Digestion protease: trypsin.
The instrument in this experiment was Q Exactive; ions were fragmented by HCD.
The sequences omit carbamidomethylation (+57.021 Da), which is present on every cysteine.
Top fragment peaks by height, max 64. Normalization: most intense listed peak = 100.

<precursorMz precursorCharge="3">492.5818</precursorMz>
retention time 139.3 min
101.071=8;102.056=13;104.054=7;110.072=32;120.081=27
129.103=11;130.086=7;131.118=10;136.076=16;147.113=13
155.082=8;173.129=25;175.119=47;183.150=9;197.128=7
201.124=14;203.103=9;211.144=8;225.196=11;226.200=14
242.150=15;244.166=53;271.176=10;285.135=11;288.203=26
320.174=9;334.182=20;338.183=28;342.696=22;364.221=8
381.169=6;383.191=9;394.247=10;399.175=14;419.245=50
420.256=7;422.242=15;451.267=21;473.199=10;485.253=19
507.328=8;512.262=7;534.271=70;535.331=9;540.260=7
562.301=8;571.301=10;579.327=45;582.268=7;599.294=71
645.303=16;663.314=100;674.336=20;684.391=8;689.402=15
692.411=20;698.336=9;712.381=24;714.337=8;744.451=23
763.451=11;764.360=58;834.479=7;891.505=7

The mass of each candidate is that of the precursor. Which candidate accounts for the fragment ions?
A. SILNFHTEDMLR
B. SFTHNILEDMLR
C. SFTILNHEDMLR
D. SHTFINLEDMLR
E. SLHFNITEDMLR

Answer: E
Series b and y, matched ions: 8 for A, 5 for B, 5 for C, 5 for D and 11 for E.

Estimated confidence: very strong
Ions assigned: imm. E (102.056), imm. M (104.054), imm. H (110.072), imm. F (120.081), a2 (173.129), y1 (175.119), b2 (201.124), y2-NH3 (271.176), int HF (285.135), y2 (288.203), b3-H2O (320.174), b3 (338.183), int HFN (399.175), y3 (419.245), b4 (485.253), int LHFN (512.262), y4 (534.271), a5 (571.301), b5-NH3 (582.268), b5 (599.294), y5-H2O (645.303), y5 (663.314), b6 (712.381), y6 (764.360)